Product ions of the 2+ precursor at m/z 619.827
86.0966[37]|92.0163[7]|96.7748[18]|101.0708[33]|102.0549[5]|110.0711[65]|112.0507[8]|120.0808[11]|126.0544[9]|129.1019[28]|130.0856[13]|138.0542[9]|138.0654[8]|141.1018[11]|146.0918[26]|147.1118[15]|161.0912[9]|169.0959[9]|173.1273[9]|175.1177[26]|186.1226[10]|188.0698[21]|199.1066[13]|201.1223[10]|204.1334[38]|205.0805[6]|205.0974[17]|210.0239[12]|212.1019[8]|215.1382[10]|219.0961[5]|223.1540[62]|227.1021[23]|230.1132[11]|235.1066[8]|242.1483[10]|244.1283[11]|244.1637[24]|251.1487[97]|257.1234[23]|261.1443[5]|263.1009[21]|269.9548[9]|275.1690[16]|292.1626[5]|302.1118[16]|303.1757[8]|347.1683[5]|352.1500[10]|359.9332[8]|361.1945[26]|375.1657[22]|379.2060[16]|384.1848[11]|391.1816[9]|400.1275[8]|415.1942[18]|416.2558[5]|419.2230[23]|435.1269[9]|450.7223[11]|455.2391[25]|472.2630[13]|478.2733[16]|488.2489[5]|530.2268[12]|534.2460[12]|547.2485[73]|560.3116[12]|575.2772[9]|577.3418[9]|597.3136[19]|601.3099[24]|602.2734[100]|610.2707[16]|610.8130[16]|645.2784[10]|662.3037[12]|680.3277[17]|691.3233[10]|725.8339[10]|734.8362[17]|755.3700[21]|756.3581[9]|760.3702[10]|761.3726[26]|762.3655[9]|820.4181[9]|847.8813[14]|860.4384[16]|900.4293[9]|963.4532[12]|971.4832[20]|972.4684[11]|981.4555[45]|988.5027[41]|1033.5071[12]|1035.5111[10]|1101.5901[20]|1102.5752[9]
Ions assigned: -
Top hit: unknown

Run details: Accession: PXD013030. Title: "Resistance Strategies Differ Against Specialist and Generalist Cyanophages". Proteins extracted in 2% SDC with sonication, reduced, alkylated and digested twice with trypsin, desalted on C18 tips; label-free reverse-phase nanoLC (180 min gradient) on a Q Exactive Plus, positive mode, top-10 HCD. Sample conditions: organism: Synechococcus; treatment: cyanophage infection. Enzymatic digestion was performed using trypsin. Acquired with HCD fragmentation.